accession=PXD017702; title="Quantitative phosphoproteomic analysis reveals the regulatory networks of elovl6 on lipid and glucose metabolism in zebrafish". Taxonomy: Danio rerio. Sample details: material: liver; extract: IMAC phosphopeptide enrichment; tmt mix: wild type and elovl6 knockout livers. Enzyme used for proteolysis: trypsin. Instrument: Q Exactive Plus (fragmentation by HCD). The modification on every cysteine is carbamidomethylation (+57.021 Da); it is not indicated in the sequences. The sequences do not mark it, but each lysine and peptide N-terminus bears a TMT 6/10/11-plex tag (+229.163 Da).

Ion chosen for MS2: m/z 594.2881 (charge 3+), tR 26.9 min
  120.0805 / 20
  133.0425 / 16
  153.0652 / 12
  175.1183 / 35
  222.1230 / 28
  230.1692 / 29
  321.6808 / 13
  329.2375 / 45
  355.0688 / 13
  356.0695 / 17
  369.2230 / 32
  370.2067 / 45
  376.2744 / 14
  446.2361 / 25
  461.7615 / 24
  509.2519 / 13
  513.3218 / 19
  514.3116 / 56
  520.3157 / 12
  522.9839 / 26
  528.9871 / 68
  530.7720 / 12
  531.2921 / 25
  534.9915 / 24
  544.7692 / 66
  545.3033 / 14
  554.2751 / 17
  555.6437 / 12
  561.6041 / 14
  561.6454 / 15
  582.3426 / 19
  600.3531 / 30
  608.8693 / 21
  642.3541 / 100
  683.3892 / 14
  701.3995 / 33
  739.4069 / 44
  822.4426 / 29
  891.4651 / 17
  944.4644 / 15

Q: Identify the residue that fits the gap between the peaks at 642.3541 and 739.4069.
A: The spacing comes out at 97.0528. That corresponds to proline (P), residue mass 97.0528.

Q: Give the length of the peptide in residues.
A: It has 14 residues.

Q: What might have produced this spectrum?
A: VPSSTCT[Phospho]PPSSPVR
Confidence: 98%

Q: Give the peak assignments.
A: {"175.1183": "y(1)", "545.3033": "y(5)", "642.3541": "y(6)", "321.6808": "y(6) 2+", "739.4069": "y(7)", "370.2067": "y(7) 2+", "329.2375": "b(1)", "513.3218": "b(3)", "600.3531": "b(4)", "701.3995": "b(5)", "822.4426": "y(8)-H3PO4", "582.3426": "b(4)-H2O", "683.3892": "b(5)-H2O", "944.4644": "b(7)-H3PO4", "133.0425": "imm(C(cam))", "230.1692": "intact tag"}

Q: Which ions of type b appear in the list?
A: b1, b3, b4 and b5.

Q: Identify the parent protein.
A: Alpha-adducin (add1, A0A8M9PQG8), residues 736 to 749.